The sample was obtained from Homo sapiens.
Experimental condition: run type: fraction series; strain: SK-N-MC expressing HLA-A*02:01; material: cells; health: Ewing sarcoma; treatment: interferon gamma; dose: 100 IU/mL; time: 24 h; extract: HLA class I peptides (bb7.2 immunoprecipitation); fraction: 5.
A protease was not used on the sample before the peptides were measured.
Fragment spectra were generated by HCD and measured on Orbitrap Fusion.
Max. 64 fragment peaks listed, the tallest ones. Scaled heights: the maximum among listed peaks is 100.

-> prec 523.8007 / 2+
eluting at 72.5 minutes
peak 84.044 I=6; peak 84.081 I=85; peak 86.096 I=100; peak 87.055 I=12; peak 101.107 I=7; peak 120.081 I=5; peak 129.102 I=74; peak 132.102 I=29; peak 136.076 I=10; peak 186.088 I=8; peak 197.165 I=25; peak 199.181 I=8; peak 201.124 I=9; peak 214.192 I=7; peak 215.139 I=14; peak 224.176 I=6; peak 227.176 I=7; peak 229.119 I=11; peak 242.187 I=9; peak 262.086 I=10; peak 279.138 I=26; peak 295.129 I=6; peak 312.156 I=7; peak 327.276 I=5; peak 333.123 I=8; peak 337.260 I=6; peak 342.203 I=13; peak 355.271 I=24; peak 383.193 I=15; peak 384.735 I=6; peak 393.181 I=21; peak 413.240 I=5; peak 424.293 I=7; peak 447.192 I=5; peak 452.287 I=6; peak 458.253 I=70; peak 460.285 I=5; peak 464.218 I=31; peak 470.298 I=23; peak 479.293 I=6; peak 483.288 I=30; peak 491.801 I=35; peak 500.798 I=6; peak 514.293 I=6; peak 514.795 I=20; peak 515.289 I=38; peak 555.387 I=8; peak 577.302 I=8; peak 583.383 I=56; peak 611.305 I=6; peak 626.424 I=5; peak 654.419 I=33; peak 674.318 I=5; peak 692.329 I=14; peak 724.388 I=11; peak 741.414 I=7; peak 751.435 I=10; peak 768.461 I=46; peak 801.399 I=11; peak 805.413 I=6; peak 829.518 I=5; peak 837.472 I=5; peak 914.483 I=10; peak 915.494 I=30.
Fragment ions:
132.102,y1
279.138,y2
393.181,y3
464.218,y4
577.302,y5
692.329,y6
805.413,y7
242.187,b2
355.271,b3
470.298,b4
583.383,b5
654.419,b6
768.461,b7
384.735,b7++
915.494,b8
458.253,b8++
215.139,y2-CH4SO
447.192,y4-NH3
674.318,y6-H2O
741.414,y7-CH4SO
224.176,b2-H2O
337.260,b3-H2O
452.287,b4-H2O
751.435,b7-NH3
101.107,a1
214.192,a2
327.276,a3
555.387,a5
626.424,a6
491.801,precursor-CH4SO++
514.795,precursor-H2O++
515.289,precursor-NH3++
186.088,int AN
199.181,int IL-CO
201.124,int LD-CO
227.176,int IL
229.119,int LD
262.086,int NM[Oxidation]
333.123,int ANM[Oxidation]
342.203,int ILD
413.240,int LDIA
84.081,immonium K-NH3
86.096,immonium L/I
87.055,immonium N
Candidates, best first: {"KILDIANM[Oxidation]L": "99%"}
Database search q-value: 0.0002